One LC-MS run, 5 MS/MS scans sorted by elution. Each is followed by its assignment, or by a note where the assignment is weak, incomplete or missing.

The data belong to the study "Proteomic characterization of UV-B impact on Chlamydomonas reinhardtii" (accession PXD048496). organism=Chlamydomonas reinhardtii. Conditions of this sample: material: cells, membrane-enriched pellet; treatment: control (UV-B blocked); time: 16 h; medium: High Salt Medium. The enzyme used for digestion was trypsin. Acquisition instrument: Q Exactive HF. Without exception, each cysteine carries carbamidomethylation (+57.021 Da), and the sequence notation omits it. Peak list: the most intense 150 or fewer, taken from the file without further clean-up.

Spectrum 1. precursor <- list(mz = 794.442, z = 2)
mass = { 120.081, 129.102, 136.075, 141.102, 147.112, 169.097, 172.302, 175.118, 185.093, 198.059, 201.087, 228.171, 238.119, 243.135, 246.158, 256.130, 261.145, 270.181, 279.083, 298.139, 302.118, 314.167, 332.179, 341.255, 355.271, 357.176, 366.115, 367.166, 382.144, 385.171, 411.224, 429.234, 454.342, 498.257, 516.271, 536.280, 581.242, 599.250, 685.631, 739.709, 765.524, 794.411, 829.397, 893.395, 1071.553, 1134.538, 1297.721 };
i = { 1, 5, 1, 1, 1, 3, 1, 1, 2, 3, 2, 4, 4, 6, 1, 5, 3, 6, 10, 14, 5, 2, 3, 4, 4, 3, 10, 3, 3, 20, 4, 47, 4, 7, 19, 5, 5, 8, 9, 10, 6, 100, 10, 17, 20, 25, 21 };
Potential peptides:
1. VKLLIQNQDEM[Oxidation]IK: 0.98
Matched intensity: 14%; Organism: Chlamydomonas reinhardtii
Peaks accounted for: y(1)-H2O (129.102) | y(1) (147.112) | b(2) (228.171) | b(3) (341.255) | b(4) (454.342) | y(4) (536.280) | y(7) (893.395) | y(9) (1134.538)

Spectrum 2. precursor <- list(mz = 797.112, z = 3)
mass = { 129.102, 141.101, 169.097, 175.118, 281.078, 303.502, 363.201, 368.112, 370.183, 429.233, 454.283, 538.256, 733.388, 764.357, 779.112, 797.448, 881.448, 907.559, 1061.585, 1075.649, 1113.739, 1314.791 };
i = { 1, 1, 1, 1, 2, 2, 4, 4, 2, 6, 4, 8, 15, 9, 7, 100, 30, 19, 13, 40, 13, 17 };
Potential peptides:
1. [Acetyl]-AAKPGSAGGAAPPPAAPAPPPVLEKK: 0.60
Peaks accounted for: y(1)-H2O (129.102) | internal AP-CO (141.101) | internal AP (169.097) | internal APPP (363.201) | y(8)++ (454.283) | b(11) (881.448) | y(8) (907.559) | y(10) (1075.649)

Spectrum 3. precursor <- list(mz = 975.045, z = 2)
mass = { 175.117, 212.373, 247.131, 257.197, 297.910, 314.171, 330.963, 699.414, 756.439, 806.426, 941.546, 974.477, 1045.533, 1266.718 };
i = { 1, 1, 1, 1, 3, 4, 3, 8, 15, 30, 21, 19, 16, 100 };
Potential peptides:
1. VVDALGQPIDGKGPLTNVR: 0.90
Matched intensity: 67%; Organism: Chlamydomonas reinhardtii
Peaks accounted for: y(1) (175.117) | b(3) (314.171) | y(6) (699.414) | y(7) (756.439) | y(9) (941.546) | y(12) (1266.718)

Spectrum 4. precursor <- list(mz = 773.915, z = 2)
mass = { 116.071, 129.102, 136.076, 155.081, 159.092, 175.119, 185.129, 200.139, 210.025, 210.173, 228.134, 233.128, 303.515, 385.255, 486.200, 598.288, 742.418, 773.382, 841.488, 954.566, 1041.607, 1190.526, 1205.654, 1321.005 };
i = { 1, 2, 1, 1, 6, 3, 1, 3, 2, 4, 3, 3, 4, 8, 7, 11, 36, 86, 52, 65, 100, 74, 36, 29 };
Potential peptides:
1. STGPYSLVTQQPLR: 0.90
Matched intensity: 50%; Organism: Chlamydomonas reinhardtii
Peaks accounted for: Y immonium (136.076) | internal GP (155.081) | y(1) (175.119) | y(3) (385.255) | y(6) (742.418) | y(7) (841.488) | y(8) (954.566) | y(9) (1041.607)

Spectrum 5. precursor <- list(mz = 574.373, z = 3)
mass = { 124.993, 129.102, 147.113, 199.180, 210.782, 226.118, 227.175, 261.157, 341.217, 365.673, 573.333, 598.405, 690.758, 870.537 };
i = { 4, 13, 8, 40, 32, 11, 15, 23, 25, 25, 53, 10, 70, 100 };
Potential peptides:
1. LINLLGVKQLIVGVNK: 0.90
Matched intensity: 52%
Peaks accounted for: y(1)-H2O (129.102) | y(1) (147.113) | a(2) (199.180) | b(2) (227.175) | y(2) (261.157) | b(3) (341.217) | y(8) (870.537)